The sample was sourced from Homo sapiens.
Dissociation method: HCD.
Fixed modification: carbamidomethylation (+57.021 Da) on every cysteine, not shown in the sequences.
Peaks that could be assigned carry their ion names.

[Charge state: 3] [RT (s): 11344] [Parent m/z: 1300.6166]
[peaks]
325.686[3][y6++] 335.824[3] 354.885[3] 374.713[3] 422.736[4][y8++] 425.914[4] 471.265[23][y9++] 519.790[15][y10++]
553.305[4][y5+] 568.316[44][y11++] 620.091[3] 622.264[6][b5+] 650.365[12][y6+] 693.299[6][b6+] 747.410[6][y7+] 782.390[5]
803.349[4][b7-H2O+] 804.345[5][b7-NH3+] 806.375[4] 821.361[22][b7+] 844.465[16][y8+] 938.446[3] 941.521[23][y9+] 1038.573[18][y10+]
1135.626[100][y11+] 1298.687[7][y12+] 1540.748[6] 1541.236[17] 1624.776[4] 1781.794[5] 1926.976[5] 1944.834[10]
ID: MSQQFAQPPGATNMIGYMGQTAYQYPPPPPPPPPSR [90%]
Molecular formula: C176H259N45O50S3; Cleavages seen: 11 of 35; Source protein: Probable ATP-dependent RNA helicase DDX17 (DDX17, Q92841); Species: Homo sapiens; Observed mass: 3898.828 Da; Order not shown by the fragments: M1-F5, P8-Q24, P32-R36